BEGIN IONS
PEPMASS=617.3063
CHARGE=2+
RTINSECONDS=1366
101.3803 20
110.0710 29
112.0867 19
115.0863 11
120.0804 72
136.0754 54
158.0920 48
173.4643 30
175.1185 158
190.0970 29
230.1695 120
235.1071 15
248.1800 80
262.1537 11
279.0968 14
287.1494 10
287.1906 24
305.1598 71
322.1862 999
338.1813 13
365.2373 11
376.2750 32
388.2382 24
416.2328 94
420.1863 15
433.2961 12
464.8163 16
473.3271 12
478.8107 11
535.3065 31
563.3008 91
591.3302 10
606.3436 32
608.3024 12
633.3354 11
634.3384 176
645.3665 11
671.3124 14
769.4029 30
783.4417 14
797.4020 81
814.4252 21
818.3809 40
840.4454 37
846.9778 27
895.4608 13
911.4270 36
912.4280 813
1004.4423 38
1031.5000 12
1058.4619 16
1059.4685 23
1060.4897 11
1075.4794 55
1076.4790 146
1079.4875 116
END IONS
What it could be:
* [TMT6plex]-GEFAYDFR, probability 99%
PTMs: a TMT 6/10/11-plex tag on the N-terminus | Theoretical neutral mass: 1232.6029 Da | Error: -3.9 ppm | Protein's organism: Chaetomium thermophilum | Stretches of unproven order: none
Assignments: 175.12: y1, 322.19: y2, 671.31: y5, 818.38: y6, 287.19: b1, 416.23: b2, 563.30: b3, 634.34: b4, 797.40: b5, 912.43: b6, 158.09: y1-NH3, 305.16: y2-NH3, 420.19: y3-NH3, 388.24: a2, 535.31: a3, 606.34: a4, 769.40: a5, 608.30: precursor-H2O++, 235.11: internal-AY, 279.10: internal-YD, 112.09: imm(R-NH3), 120.08: imm(F), 136.08: imm(Y), 230.17: intact tag

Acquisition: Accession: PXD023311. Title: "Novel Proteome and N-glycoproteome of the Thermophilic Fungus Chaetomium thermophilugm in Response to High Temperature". Sampled organism(s): Thermochaetoides thermophila. Sample details: strain: CGMCC 3.17990; material: mycelium; medium: CCM medium; time: 3 days growth; temperature: 30, 50 and 55 °C mixed in one TMT set; fraction: 14. Enzyme: trypsin. Instrument: Q Exactive Plus, HCD.